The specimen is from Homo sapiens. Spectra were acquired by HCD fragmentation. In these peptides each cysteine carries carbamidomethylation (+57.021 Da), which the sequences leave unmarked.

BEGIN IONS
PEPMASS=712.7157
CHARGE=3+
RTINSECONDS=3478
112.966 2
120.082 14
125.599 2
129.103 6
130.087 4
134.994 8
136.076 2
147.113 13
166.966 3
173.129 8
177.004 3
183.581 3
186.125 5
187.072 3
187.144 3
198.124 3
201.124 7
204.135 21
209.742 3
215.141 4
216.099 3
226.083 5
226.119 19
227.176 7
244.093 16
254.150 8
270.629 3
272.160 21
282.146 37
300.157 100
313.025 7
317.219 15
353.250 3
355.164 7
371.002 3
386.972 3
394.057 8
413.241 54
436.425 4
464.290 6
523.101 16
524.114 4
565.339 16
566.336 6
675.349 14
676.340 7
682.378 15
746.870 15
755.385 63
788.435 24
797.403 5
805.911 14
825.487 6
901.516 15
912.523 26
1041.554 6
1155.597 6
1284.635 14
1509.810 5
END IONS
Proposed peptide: [Acetyl]-GSLLLTPQENESLFTFLGK
Match probability: 99%
Not ruled out: none close
Mass error: +4.8 ppm
Matched intensity: 72%
Bond coverage: 12 of 18
Order not shown by the fragments: G1-S2, P7-E11, L13-F14
Fragment assignments: y1 147.113, y2 204.135, y3 317.219, y4 464.290, y5 565.339, y7 825.487, y8 912.523, y13++ 755.385, y14++ 805.911, b2 187.072, b3 300.157, b4 413.241, y1-H2O 129.103, y1-NH3 130.087, y2-H2O 186.125, y13-NH3++ 746.870, y14-NH3++ 797.403, b3-H2O 282.146, a3 272.160, SL-CO internal 173.129, LT-CO internal 187.144, PQ-CO internal 198.124, SL internal 201.124, LT internal 215.141, EN-CO internal 216.099, EN-H2O internal 226.083, PQ internal 226.119, LL internal 227.176, EN internal 244.093, PQE internal 355.164, immonium F 120.082